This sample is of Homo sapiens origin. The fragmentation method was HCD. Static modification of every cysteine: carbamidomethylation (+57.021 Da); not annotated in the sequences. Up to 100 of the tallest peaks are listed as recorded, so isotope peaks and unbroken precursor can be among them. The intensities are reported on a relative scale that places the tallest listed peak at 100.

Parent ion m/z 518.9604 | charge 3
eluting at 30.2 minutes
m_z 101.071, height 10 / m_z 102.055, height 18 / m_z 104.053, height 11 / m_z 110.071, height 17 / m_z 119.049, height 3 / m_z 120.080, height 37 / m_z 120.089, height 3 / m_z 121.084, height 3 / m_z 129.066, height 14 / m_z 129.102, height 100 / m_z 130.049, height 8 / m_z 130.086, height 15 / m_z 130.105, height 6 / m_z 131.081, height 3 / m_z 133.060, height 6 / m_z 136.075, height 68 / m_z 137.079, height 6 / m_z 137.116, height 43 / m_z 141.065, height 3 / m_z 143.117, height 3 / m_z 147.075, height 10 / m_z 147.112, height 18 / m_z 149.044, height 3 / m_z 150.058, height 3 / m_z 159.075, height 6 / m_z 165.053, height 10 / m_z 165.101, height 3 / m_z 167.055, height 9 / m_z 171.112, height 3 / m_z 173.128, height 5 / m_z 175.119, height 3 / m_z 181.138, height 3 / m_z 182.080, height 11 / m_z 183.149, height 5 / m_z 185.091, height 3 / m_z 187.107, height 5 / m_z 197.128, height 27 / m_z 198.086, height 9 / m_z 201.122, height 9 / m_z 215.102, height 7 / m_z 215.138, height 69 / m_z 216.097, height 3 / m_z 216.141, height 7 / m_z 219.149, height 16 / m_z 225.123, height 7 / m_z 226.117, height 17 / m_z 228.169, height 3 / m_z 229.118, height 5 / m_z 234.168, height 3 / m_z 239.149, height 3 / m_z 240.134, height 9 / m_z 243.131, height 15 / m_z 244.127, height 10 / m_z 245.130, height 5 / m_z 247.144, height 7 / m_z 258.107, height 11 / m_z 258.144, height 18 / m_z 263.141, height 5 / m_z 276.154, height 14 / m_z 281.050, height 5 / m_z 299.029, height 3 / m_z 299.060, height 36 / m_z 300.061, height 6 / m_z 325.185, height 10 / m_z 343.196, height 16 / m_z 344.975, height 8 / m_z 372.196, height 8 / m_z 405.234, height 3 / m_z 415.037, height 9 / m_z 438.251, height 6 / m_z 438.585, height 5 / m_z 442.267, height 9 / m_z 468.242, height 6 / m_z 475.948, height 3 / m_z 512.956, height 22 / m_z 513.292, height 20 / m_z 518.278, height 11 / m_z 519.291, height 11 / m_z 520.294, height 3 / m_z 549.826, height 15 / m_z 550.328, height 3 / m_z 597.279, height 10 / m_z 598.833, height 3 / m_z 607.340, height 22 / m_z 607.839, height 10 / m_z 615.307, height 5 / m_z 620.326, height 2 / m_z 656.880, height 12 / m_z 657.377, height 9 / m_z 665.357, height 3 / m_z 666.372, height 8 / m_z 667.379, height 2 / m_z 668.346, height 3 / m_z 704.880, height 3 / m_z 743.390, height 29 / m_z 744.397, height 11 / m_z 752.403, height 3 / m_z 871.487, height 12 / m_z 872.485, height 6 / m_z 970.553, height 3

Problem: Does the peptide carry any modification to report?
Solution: Nope.

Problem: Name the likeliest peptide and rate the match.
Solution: EIVDKVKPQLEEK
Confidence: very high, 99%
Close rivals: none

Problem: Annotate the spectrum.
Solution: [(101.071, "immonium Q"), (102.055, "a1"), (129.102, "y1-H2O"), (130.086, "y1-NH3"), (130.105, "y1-H2O iso1"), (147.112, "y1"), (215.138, "a2"), (216.141, "a2 iso1"), (225.123, "b2-H2O"), (243.131, "b2"), (258.144, "y2-H2O"), (276.154, "y2"), (343.196, "internal VDK"), (372.196, "y6++"), (438.251, "y11+++"), (438.585, "y11+++ iso1"), (442.267, "internal VDKV"), (468.242, "internal PQLE"), (475.948, "y12+++"), (512.956, "precursor-H2O+++"), (513.292, "precursor-H2O+++ iso1"), (549.826, "y9++"), (550.328, "y9++ iso1"), (598.833, "y10-NH3++"), (607.340, "y10++"), (607.839, "y10++ iso1"), (656.880, "y11++"), (657.377, "y11++ iso1"), (666.372, "b6-H2O"), (667.379, "b6-H2O iso1"), (704.880, "b12++"), (743.390, "y6"), (744.397, "y6 iso1"), (871.487, "y7"), (872.485, "y7 iso1"), (970.553, "y8")]